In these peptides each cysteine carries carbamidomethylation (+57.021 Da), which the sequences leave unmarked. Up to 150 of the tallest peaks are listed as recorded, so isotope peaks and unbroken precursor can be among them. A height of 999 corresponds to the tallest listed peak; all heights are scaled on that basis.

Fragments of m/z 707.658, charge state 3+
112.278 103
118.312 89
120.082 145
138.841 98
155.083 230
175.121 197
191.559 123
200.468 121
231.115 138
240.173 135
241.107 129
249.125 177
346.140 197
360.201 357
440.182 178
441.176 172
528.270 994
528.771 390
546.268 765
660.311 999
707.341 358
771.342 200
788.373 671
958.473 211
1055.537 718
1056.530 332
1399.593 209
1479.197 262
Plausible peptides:
#1 EFSPSGSETGSPGLQNGEGQR - 90%
Mods: none; Monoisotopic mass: 2119.9407 Da; Bonds covered: 7 of 20; From protein: Dematin (DMTN, Q08495); Residues: 305-325; Precursor neutral mass: 2119.952 Da; Order not fixed by the main ion series: E1-S11, G13-L14, G17-E18, G19-Q20
Fragment assignments: immonium F = 120.082; PG internal = 155.083; y1 = 175.121; a2 = 249.125; b3-18 = 346.140; y3 = 360.201; y10^2 = 528.270; y10^2 iso1 = 528.771; y5 = 546.268; y6 = 660.311; y7-17 = 771.342; y7 = 788.373; y9 = 958.473; y10 = 1055.537

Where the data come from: Species sampled: Homo sapiens. Precursor fragmentation: HCD.